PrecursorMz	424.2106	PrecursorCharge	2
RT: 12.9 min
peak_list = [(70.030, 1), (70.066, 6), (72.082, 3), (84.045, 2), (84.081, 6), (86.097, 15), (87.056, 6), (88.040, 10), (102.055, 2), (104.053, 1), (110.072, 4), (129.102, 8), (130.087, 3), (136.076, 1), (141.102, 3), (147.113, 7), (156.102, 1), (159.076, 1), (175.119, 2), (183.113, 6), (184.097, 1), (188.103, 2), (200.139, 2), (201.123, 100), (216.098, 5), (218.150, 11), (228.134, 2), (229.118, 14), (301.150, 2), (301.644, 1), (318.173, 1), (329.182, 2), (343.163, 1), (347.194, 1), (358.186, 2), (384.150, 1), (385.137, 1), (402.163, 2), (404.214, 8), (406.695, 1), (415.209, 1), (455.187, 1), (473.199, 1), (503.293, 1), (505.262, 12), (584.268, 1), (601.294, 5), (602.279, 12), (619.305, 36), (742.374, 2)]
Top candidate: DLNTGEAK
P(correct): 99%
Close rivals: nothing close
Mods: none | Molecular formula: C34H58N10O15 | Bonds covered: 6 of 7 | Residues whose order the peaks leave open: D1-L2
What each peak is:
ion	m/z
imm(E-18)	84.045
imm(K-17)	84.081
imm(L/I)	86.097
imm(N)	87.056
a(1)	88.040
imm(E)	102.055
y(1)-18	129.102
y(1)-17	130.087
y(1)	147.113
internal TG	159.076
internal NT-28	188.103
y(2)-18	200.139
a(2)	201.123
internal NT	216.098
y(2)	218.150
internal LN	228.134
b(2)	229.118
y(6)-18^2+	301.150
y(6)-17^2+	301.644
y(3)-18	329.182
b(3)	343.163
y(3)	347.194
y(7)-17^2+	358.186
internal NTGE	402.163
y(4)	404.214
prec-18^2+	415.209
y(5)	505.262
y(6)-18	601.294
y(6)-17	602.279
y(6)	619.305

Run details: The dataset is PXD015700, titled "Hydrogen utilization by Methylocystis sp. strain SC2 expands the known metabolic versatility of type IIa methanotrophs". Taxonomy: Methylocystis hydrogenophila. Sample details: strain: SC2; material: cells. For digestion, trypsin was used. For these measurements the instrument was Q Exactive.